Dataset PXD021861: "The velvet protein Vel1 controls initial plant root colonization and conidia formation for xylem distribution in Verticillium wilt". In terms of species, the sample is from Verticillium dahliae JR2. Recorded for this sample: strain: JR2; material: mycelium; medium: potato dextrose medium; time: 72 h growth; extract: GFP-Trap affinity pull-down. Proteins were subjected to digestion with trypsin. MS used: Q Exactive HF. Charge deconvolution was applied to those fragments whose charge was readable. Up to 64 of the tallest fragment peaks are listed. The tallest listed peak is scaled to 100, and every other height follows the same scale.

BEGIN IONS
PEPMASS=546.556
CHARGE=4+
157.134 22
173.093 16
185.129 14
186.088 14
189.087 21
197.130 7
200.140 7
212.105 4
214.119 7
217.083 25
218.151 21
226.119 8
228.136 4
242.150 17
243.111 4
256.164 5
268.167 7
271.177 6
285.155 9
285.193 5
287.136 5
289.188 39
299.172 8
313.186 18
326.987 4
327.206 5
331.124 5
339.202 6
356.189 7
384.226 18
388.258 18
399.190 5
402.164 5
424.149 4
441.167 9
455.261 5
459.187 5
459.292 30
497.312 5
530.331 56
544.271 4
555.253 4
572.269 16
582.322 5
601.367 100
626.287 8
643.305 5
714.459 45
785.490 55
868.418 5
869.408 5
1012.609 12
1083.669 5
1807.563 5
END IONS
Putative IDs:
- SENAGIAATAITAGGIALAAAVAAK (0.99)
Modifications: none; Formula: C94H163N27O32; Matched intensity: 86%; Cleavages seen: 16 of 24; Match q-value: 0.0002; Order not shown by the fragments: S1-E2, A8-T12, G14-I16, A24-K25
Peak identities: 157.134 [int. IA-CO], 173.093 [int. AT], 185.129 [int. IA], 186.088 [int. NA], 189.087 [a2], 200.140 [y2-H2O], 214.119 [int. AAA], 217.083 [b2], 218.151 [y2], 228.136 [int. GGI], 242.150 [int. AGI], 243.111 [int. NAG], 256.164 [int. IAA], 271.177 [y3-H2O], 287.136 [int. TAGG], 289.188 [y3], 299.172 [int. AGGI], 313.186 [int. AGIA], 327.206 [int. ALAA], 331.124 [b3], 388.258 [y4], 402.164 [b4], 441.167 [b5-H2O], 459.187 [b5], 459.292 [y5], 530.331 [y6], 544.271 [a6], 572.269 [b6], 601.367 [y7], 626.287 [b7-NH3], 643.305 [b7], 714.459 [y8], 785.490 [y9], 868.418 [b10-H2O], 869.408 [b10-NH3], 1012.609 [y12], 1083.669 [y13]